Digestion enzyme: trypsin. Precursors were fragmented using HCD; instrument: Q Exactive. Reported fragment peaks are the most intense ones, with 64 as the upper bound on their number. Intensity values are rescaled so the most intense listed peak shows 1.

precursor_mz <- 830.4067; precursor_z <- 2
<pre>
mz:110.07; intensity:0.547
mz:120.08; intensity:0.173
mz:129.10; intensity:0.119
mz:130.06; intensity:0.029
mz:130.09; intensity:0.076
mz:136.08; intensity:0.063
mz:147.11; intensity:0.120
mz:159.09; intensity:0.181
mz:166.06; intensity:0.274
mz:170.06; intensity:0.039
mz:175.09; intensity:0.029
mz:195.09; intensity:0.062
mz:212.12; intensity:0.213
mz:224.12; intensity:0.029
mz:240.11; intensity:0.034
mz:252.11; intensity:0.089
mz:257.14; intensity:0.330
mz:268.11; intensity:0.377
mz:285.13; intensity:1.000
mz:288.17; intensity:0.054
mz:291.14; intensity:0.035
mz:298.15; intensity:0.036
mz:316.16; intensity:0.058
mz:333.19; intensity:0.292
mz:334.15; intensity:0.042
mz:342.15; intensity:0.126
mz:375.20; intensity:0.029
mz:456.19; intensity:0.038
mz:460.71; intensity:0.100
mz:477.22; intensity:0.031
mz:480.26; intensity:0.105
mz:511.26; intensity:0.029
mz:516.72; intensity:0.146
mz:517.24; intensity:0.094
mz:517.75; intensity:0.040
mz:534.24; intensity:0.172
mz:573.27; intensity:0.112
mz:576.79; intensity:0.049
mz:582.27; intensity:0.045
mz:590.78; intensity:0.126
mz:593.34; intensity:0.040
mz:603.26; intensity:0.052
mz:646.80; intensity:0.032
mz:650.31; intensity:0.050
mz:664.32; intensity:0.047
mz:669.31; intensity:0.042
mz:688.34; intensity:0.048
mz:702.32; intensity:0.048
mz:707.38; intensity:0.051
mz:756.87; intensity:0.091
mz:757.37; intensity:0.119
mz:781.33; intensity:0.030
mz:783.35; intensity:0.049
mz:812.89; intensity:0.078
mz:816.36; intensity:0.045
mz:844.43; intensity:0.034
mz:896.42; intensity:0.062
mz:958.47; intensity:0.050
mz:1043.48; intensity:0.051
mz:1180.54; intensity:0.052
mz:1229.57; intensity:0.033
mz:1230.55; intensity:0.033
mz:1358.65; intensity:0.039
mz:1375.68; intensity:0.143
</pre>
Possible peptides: {"FHGGGFVNHNLFWK": "very strong, 99%"}
Mods: none; Calculated mass: 1658.8106 Da; Share of listed intensity explained: 67%; Protein match: Superoxide dismutase (DASC09_019920, A0AAV5QJ74); Protein positions: 97-110; Neutral mass: 1658.799 Da
Identified fragments: 110.07 = immonium H, 120.08 = immonium F, 129.10 = y1-H2O, 130.09 = y1-NH3, 147.11 = y1, 159.09 = immonium W, 195.09 = internal HG, 252.11 = internal NH, 257.14 = a2, 285.13 = b2, 316.16 = y2-NH3, 333.19 = y2, 334.15 = internal FW, 342.15 = b3, 375.20 = internal NLF, 456.19 = b5, 477.22 = b9++, 480.26 = y3, 534.24 = b10++, 582.27 = b11-NH3++, 590.78 = b11++, 593.34 = y4, 603.26 = b6, 664.32 = b12++, 688.34 = y12++, 702.32 = b7, 707.38 = y5, 756.87 = y13++, 757.37 = y13++ isotope, 816.36 = b8, 844.43 = y6, 958.47 = y7, 1180.54 = b11, 1358.65 = y12-NH3, 1375.68 = y12